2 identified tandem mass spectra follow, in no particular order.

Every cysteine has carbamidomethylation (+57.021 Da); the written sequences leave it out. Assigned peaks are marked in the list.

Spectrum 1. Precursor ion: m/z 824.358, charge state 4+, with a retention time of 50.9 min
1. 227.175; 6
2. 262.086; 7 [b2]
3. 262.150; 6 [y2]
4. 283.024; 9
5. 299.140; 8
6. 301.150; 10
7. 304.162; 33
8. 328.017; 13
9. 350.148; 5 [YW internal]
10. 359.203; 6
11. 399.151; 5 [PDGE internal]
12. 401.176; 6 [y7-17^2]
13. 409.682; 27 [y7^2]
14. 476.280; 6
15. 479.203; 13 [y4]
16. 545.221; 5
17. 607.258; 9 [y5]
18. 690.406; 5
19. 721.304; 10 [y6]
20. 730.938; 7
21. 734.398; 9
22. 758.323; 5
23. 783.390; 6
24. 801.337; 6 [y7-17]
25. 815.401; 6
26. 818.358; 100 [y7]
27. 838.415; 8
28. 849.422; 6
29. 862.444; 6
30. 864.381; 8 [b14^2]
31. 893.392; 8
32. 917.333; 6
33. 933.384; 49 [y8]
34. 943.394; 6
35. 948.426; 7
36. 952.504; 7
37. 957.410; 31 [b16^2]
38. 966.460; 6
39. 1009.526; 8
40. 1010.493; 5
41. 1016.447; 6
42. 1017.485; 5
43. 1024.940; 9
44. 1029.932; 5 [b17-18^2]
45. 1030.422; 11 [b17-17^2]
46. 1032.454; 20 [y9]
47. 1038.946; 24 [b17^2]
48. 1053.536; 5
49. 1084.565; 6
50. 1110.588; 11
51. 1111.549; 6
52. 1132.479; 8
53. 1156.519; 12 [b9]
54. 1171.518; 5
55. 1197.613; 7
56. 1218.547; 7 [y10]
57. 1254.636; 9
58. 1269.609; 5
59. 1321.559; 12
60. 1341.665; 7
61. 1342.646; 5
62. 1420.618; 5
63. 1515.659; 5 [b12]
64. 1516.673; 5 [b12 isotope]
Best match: TCKDLQLCHPDFPDGEYWVDPNQGCSR, 99%
Matched intensity: 54% | Backbone bonds with an ion: 13 of 26 | Species: Homo sapiens | Neutral mass: 3293.403 Da

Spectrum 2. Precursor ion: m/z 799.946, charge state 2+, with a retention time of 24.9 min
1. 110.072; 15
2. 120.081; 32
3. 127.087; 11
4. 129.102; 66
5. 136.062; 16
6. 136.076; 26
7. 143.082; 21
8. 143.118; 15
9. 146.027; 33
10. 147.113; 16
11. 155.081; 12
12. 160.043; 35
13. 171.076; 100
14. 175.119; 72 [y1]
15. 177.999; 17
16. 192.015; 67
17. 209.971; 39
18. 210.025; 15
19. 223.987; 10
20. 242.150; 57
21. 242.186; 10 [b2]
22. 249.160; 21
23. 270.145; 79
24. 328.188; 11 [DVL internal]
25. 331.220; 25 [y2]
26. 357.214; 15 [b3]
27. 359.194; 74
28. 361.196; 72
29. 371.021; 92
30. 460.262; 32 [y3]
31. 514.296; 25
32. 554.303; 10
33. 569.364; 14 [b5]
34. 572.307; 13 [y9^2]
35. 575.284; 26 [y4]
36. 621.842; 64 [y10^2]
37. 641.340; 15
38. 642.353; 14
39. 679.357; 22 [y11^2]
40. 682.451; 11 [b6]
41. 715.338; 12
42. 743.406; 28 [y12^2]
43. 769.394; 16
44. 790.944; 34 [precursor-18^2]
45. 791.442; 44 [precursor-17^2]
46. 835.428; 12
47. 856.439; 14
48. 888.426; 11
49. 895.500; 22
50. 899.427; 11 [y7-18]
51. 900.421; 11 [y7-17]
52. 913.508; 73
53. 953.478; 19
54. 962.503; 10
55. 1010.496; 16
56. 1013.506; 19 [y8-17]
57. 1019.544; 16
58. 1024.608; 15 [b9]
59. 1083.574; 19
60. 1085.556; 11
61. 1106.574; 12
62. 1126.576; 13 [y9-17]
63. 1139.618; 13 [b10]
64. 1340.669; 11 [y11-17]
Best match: LKDVLLQVDDERR, 99%
Matched intensity: 29% | Backbone bonds with an ion: 10 of 12 | Species: Homo sapiens | Neutral mass: 1597.877 Da

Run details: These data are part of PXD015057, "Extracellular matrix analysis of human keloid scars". Sampled organism(s): Homo sapiens. Digestion enzyme: trypsin. Acquired on Q Exactive.